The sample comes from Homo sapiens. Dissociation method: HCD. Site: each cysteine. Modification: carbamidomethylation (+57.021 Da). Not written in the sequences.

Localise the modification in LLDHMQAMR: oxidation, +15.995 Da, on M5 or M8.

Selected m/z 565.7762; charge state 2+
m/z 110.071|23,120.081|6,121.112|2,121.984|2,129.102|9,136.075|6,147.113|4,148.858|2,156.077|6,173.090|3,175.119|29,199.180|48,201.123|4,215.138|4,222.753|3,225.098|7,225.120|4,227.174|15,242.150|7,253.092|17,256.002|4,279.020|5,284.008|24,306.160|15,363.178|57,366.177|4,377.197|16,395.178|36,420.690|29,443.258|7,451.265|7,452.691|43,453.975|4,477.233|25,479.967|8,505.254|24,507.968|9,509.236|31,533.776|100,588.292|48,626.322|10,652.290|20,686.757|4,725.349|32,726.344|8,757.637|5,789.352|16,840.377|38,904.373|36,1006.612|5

M5 accounts for y2 at 306.160, y3 at 377.197 and y4 at 505.254, which M8 cannot do. M5 carries the modification: LLDHM[Oxidation]QAMR.

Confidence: confident, 99%
Fragment ions: {"175.119": "y1", "306.160": "y2", "377.197": "y3", "505.254": "y4", "652.290": "y5", "789.352": "y6", "395.178": "y6++", "904.373": "y7", "452.691": "y7++", "509.236": "y8++", "227.174": "b2", "588.292": "y5-CH4SO", "725.349": "y6-CH4SO", "363.178": "y6-CH4SO++", "840.377": "y7-CH4SO", "420.690": "y7-CH4SO++", "477.233": "y8-CH4SO++", "199.180": "a2", "533.776": "precursor-CH4SO++", "225.098": "int DH-CO", "253.092": "int DH", "366.177": "int LDH", "110.071": "immonium H"}